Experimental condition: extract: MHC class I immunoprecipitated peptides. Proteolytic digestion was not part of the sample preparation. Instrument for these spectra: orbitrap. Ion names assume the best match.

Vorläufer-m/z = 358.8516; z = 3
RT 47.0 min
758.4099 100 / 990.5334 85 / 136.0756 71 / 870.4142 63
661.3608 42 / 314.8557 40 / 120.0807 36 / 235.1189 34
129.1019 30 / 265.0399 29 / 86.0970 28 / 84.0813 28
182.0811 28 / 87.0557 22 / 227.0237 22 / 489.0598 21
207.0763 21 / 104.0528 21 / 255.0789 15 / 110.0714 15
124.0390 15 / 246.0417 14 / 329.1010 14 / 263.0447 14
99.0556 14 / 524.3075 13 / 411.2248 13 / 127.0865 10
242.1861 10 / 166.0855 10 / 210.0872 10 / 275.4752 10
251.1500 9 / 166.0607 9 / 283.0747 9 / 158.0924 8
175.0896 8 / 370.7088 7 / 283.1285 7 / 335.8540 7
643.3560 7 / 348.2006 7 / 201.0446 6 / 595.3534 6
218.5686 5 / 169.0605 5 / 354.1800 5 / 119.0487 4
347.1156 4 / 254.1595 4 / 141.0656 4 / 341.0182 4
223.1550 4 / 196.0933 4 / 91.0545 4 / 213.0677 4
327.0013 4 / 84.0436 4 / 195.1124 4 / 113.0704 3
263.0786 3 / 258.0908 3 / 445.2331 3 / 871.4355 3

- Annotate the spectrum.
  136.0756: Imm-Y
661.3608: y5
86.0970: Imm-L/I
84.0813: Imm-K-NH3
182.0811: y1
87.0557: a1
104.0528: Imm-M
110.0714: Imm-H
524.3075: y4
411.2248: y3
158.0924: a2
370.7088: y6-H2O++
283.1285: y2
643.3560: y5-H2O
348.2006: int. PHI
169.0605: b2-NH3
445.2331: y7++

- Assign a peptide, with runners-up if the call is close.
  NAMPHIKTY (very high, 99%)